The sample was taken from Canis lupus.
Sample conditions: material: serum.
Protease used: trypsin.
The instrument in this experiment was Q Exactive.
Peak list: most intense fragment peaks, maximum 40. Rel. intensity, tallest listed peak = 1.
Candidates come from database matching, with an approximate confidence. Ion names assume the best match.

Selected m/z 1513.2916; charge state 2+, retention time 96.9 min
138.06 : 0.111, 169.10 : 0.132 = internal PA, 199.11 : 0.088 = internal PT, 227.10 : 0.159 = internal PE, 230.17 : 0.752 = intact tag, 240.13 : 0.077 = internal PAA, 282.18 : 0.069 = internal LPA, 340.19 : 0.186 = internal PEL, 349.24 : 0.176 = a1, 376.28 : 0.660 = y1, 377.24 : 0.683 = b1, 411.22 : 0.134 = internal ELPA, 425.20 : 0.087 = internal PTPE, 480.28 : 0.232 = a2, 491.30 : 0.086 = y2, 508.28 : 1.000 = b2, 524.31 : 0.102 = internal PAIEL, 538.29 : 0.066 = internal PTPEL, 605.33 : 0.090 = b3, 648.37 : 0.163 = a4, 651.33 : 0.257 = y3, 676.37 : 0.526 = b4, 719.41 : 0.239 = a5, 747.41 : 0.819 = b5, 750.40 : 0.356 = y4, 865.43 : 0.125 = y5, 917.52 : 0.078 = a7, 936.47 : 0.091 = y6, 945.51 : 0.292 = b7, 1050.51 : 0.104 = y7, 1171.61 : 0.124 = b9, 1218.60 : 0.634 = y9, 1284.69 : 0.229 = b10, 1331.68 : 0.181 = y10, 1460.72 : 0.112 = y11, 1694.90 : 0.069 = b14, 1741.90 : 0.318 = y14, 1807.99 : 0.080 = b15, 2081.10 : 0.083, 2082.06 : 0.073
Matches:
  [TMT6plex]-FMPAAPTPELPAIELPANADVC[Carbamidomethyl]DK[TMT6plex]: secure
Molecular formula: C130[13C]8H219N29[15N]2O40S2 | Precursor error: -0.6 ppm | Share of listed intensity explained: 97% | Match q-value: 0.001 | Protein match: Vitamin D-binding protein (GC, A0A8P0TJY2) | Specificity: one end was not made by the enzyme | Residues whose order the peaks leave open: P6-T7, P8-E9, P11-I13, P16-A17